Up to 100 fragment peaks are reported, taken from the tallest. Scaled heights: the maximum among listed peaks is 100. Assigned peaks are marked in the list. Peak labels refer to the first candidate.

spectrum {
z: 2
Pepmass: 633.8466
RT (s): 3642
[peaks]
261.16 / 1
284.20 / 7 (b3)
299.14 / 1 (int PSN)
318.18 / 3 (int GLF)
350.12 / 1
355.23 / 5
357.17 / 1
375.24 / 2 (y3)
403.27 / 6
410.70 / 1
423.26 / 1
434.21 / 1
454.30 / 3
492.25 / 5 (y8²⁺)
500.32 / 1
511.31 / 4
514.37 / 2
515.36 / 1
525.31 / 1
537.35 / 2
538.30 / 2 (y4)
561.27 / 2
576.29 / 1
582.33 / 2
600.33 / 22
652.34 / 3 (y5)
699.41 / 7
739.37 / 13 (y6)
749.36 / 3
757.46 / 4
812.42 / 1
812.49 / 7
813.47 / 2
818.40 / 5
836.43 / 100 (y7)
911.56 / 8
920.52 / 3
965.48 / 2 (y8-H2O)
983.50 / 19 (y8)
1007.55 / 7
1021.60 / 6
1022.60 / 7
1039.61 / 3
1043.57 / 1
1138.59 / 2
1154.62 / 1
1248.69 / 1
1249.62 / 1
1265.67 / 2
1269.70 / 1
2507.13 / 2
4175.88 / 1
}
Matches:
1. LGLFPSNYVTR [secure, 99%]
Chemical formula: C59H91N15O16
Calculated monoisotopic mass: 1265.6768 Da
Mass error: +1.4 ppm
Share of listed intensity explained: 53%
Cleavages seen: 6 of 10
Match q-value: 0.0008
Observed mass: 1265.679 Da
Order not fixed by the main ion series: L1-L3, V9-R11
Probably mixed in: LLQVLVPQVEK, charge 2, m/z 633.40; its peaks: b3 355.23, b4 454.30, y5 600.33, y6 699.41, y7 812.49, y8 911.56, y9 1039.61

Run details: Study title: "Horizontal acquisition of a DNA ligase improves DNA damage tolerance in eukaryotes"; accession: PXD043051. The sample material stems from Adineta vaga. Digestion was done with trypsin. Instrument for these spectra: timsTOF Pro.